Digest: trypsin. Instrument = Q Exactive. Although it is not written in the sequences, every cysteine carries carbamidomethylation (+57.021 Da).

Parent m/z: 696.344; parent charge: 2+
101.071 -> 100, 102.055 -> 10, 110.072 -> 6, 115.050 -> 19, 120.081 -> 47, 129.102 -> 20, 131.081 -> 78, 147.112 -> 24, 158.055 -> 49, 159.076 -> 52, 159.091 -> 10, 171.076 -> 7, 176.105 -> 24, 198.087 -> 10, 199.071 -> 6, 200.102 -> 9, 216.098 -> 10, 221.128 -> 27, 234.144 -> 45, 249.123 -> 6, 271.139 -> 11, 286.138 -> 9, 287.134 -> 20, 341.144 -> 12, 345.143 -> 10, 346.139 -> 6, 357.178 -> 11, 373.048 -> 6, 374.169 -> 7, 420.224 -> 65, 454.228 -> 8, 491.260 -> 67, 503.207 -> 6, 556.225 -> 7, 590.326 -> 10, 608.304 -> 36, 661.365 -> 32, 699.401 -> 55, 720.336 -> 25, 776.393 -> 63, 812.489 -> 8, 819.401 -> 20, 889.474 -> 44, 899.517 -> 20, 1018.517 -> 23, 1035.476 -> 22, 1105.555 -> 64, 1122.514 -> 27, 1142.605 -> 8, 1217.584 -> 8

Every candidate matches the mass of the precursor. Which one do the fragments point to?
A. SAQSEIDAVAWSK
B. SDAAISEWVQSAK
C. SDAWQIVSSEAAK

A, which is SAQSEIDAVAWSK. The b and y ions that match come to 14 for A, 2 for B and 1 for C.

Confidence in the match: 99%
Assigned peaks: 147.112 y1+, 234.144 y2+, 420.224 y3+, 491.260 y4+, 590.326 y5+, 661.365 y6+, 776.393 y7+, 889.474 y8+, 1018.517 y9+, 1105.555 y10+, 159.076 b2+, 287.134 b3+, 374.169 b4+, 503.207 b5+, 129.102 y1-H2O+, 608.304 y11-H2O++, 131.081 a2+, 198.087 int. QS-H2O, 200.102 int. AQ, 216.098 int. QS, 286.138 int. DAV, 357.178 int. DAVA, 101.071 imm(Q), 102.055 imm(E), 159.091 imm(W)